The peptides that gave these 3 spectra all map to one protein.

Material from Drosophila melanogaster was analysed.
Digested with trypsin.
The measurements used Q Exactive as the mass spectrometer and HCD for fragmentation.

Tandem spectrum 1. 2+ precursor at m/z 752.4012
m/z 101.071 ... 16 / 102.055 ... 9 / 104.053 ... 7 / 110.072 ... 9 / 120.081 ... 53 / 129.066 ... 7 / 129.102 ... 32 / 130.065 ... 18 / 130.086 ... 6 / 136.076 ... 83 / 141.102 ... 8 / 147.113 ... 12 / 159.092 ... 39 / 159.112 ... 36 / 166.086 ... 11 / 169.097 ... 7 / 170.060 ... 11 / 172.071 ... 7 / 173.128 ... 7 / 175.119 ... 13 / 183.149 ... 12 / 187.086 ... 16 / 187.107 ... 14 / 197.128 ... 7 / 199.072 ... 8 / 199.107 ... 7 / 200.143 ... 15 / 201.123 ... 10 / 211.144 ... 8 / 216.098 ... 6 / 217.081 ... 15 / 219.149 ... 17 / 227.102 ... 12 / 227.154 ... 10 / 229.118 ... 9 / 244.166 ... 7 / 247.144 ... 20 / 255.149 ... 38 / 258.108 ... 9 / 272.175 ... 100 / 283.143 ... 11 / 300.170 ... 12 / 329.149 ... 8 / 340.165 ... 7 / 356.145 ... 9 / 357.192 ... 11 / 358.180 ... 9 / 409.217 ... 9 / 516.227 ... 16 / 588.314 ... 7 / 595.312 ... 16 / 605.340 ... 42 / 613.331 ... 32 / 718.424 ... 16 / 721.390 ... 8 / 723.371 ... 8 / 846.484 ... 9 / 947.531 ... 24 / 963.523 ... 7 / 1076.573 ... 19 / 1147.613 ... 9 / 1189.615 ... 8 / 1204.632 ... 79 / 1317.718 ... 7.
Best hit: WIGAETQLPVSFR - 99%
Annotated peaks:
m/z 101.071 ... 16 (imm. Q) / 102.055 ... 9 (imm. E) / 104.053 ... 7 (?) / 110.072 ... 9 (?) / 120.081 ... 53 (imm. F) / 129.066 ... 7 (internal GA) / 129.102 ... 32 (?) / 130.065 ... 18 (?) / 130.086 ... 6 (?) / 136.076 ... 83 (?) / 141.102 ... 8 (?) / 147.113 ... 12 (?) / 159.092 ... 39 (imm. W) / 159.112 ... 36 (internal VS-CO) / 166.086 ... 11 (?) / 169.097 ... 7 (internal VS-H2O) / 170.060 ... 11 (?) / 172.071 ... 7 (?) / 173.128 ... 7 (?) / 175.119 ... 13 (y1) / 183.149 ... 12 (internal LP-CO) / 187.086 ... 16 (?) / 187.107 ... 14 (internal VS) / 197.128 ... 7 (internal PV) / 199.072 ... 8 (?) / 199.107 ... 7 (?) / 200.143 ... 15 (?) / 201.123 ... 10 (?) / 211.144 ... 8 (internal LP) / 216.098 ... 6 (?) / 217.081 ... 15 (?) / 219.149 ... 17 (?) / 227.102 ... 12 (?) / 227.154 ... 10 (?) / 229.118 ... 9 (?) / 244.166 ... 7 (?) / 247.144 ... 20 (?) / 255.149 ... 38 (?) / 258.108 ... 9 (internal GAE) / 272.175 ... 100 (a2) / 283.143 ... 11 (?) / 300.170 ... 12 (b2) / 329.149 ... 8 (?) / 340.165 ... 7 (?) / 356.145 ... 9 (?) / 357.192 ... 11 (b3) / 358.180 ... 9 (?) / 409.217 ... 9 (y3) / 516.227 ... 16 (?) / 588.314 ... 7 (y5-NH3) / 595.312 ... 16 (?) / 605.340 ... 42 (y5) / 613.331 ... 32 (?) / 718.424 ... 16 (y6) / 721.390 ... 8 (?) / 723.371 ... 8 (?) / 846.484 ... 9 (y7) / 947.531 ... 24 (y8) / 963.523 ... 7 (?) / 1076.573 ... 19 (y9) / 1147.613 ... 9 (y10) / 1189.615 ... 8 (?) / 1204.632 ... 79 (y11) / 1317.718 ... 7 (y12).

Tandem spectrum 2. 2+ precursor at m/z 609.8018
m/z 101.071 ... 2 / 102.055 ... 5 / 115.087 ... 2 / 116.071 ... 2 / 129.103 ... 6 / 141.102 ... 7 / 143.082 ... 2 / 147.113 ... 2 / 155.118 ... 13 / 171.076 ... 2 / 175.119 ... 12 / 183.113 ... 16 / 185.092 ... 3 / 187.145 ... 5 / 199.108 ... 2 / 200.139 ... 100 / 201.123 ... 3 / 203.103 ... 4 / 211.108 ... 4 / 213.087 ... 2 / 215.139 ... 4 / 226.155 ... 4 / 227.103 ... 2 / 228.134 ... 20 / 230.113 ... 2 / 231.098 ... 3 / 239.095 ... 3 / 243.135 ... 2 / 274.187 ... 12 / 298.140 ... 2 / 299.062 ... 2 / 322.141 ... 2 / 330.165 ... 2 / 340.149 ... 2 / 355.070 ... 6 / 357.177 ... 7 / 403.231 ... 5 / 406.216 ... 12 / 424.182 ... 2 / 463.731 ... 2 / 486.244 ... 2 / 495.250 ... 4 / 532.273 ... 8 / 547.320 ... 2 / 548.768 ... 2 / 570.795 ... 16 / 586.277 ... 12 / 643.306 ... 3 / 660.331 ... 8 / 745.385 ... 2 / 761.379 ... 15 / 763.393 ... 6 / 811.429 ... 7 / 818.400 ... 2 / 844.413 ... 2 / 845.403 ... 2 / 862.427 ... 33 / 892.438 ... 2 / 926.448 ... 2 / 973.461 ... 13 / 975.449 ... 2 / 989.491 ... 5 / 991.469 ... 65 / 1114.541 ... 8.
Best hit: NIETTQEEVR - 99%
Annotated peaks:
m/z 101.071 ... 2 (imm. Q) / 102.055 ... 5 (imm. E) / 115.087 ... 2 (?) / 116.071 ... 2 (?) / 129.103 ... 6 (?) / 141.102 ... 7 (?) / 143.082 ... 2 (?) / 147.113 ... 2 (?) / 155.118 ... 13 (?) / 171.076 ... 2 (?) / 175.119 ... 12 (y1) / 183.113 ... 16 (?) / 185.092 ... 3 (internal TT-H2O) / 187.145 ... 5 (?) / 199.108 ... 2 (?) / 200.139 ... 100 (a2) / 201.123 ... 3 (?) / 203.103 ... 4 (internal TT) / 211.108 ... 4 (b2-NH3) / 213.087 ... 2 (internal ET-H2O) / 215.139 ... 4 (internal IE-CO) / 226.155 ... 4 (?) / 227.103 ... 2 (?) / 228.134 ... 20 (b2) / 230.113 ... 2 (internal TQ) / 231.098 ... 3 (internal ET) / 239.095 ... 3 (?) / 243.135 ... 2 (internal IE) / 274.187 ... 12 (y2) / 298.140 ... 2 (?) / 299.062 ... 2 (?) / 322.141 ... 2 (?) / 330.165 ... 2 (?) / 340.149 ... 2 (b3-NH3) / 355.070 ... 6 (?) / 357.177 ... 7 (b3) / 403.231 ... 5 (y3) / 406.216 ... 12 (?) / 424.182 ... 2 (?) / 463.731 ... 2 (?) / 486.244 ... 2 (?) / 495.250 ... 4 (?) / 532.273 ... 8 (y4) / 547.320 ... 2 (?) / 548.768 ... 2 (?) / 570.795 ... 16 (?) / 586.277 ... 12 (?) / 643.306 ... 3 (y5-NH3) / 660.331 ... 8 (y5) / 745.385 ... 2 (?) / 761.379 ... 15 (y6) / 763.393 ... 6 (?) / 811.429 ... 7 (?) / 818.400 ... 2 (?) / 844.413 ... 2 (y7-H2O) / 845.403 ... 2 (y7-NH3) / 862.427 ... 33 (y7) / 892.438 ... 2 (?) / 926.448 ... 2 (?) / 973.461 ... 13 (y8-H2O) / 975.449 ... 2 (?) / 989.491 ... 5 (?) / 991.469 ... 65 (y8) / 1114.541 ... 8 (?).

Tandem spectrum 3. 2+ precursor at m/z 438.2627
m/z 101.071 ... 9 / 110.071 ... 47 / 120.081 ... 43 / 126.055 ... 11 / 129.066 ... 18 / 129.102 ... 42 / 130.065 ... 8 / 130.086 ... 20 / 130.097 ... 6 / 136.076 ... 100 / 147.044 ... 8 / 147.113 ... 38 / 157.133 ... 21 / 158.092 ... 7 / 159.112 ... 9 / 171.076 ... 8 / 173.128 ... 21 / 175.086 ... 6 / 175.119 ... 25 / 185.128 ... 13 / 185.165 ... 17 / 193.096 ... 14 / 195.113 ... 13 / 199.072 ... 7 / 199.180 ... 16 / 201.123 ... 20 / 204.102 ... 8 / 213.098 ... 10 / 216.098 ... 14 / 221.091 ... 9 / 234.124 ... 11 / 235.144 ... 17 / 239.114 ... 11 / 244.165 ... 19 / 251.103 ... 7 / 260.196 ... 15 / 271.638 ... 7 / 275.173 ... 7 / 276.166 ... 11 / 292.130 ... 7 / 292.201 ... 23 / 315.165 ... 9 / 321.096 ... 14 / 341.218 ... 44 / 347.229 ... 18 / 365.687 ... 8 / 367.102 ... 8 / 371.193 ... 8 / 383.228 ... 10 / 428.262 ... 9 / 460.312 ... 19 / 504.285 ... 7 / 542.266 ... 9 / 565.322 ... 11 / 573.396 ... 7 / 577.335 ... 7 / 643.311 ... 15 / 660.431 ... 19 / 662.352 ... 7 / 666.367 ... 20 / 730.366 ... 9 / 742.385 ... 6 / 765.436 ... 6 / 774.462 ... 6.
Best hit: TNSLLSIK - 99%
Annotated peaks:
m/z 101.071 ... 9 (?) / 110.071 ... 47 (?) / 120.081 ... 43 (?) / 126.055 ... 11 (?) / 129.066 ... 18 (?) / 129.102 ... 42 (y1-H2O) / 130.065 ... 8 (?) / 130.086 ... 20 (y1-NH3) / 130.097 ... 6 (?) / 136.076 ... 100 (?) / 147.044 ... 8 (?) / 147.113 ... 38 (y1) / 157.133 ... 21 (?) / 158.092 ... 7 (?) / 159.112 ... 9 (?) / 171.076 ... 8 (?) / 173.128 ... 21 (?) / 175.086 ... 6 (?) / 175.119 ... 25 (?) / 185.128 ... 13 (?) / 185.165 ... 17 (?) / 193.096 ... 14 (?) / 195.113 ... 13 (?) / 199.072 ... 7 (b2-NH3) / 199.180 ... 16 (?) / 201.123 ... 20 (?) / 204.102 ... 8 (?) / 213.098 ... 10 (?) / 216.098 ... 14 (b2) / 221.091 ... 9 (?) / 234.124 ... 11 (?) / 235.144 ... 17 (?) / 239.114 ... 11 (?) / 244.165 ... 19 (?) / 251.103 ... 7 (?) / 260.196 ... 15 (y2) / 271.638 ... 7 (?) / 275.173 ... 7 (?) / 276.166 ... 11 (?) / 292.130 ... 7 (?) / 292.201 ... 23 (?) / 315.165 ... 9 (?) / 321.096 ... 14 (?) / 341.218 ... 44 (?) / 347.229 ... 18 (y3) / 365.687 ... 8 (?) / 367.102 ... 8 (?) / 371.193 ... 8 (?) / 383.228 ... 10 (?) / 428.262 ... 9 (?) / 460.312 ... 19 (y4) / 504.285 ... 7 (?) / 542.266 ... 9 (?) / 565.322 ... 11 (?) / 573.396 ... 7 (y5) / 577.335 ... 7 (?) / 643.311 ... 15 (?) / 660.431 ... 19 (y6) / 662.352 ... 7 (?) / 666.367 ... 20 (?) / 730.366 ... 9 (?) / 742.385 ... 6 (?) / 765.436 ... 6 (?) / 774.462 ... 6 (?).

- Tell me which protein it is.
  U5 small nuclear ribonucleoprotein 200 kDa helicase (Brr2, Q9VUV9).